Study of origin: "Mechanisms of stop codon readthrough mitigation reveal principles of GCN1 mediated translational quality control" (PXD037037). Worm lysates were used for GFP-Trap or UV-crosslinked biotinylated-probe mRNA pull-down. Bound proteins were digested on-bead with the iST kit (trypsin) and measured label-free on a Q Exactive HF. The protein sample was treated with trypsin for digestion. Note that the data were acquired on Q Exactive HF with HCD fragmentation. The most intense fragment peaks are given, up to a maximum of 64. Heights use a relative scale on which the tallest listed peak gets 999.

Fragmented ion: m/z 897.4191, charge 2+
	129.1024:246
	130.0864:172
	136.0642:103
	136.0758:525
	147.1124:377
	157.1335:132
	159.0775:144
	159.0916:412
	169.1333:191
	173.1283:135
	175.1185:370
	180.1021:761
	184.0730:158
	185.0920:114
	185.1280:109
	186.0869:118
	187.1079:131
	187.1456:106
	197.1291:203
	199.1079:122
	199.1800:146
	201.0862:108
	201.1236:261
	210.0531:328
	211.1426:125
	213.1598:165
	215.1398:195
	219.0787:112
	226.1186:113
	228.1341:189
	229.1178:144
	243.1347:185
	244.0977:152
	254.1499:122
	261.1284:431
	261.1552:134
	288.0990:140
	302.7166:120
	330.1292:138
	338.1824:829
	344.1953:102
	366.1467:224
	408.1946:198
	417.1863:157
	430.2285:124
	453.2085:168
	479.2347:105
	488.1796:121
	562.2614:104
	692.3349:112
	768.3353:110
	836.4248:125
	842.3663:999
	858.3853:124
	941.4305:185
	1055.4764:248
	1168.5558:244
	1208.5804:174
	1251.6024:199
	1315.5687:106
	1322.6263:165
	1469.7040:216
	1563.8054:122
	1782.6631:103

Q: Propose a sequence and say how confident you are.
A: IM(ox)FAM(ox)LNVPYEDYR
P(correct): 99%

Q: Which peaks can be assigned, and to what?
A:
- y6, 842.3663
- y2, 338.1824
- immonium Y, 136.0758
- b2, 261.1284
- y1, 175.1185
- y8, 1055.4764
- y9, 1168.5558
- internal M(ox)FA, 366.1467
- y12-64, 1469.7040
- b2-64, 197.1291
- y10-64, 1251.6024
- b3, 408.1946
- y7, 941.4305
- y3, 453.2085
- y11-64, 1322.6263
- b4, 479.2347
- b3-64, 344.1953

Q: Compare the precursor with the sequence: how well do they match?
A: +4.0 ppm, based on a calculated m/z of 897.4155.

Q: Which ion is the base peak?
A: That peak, m/z 842.3663, is y6: the last 6 residues (PYEDYR), charge 1+.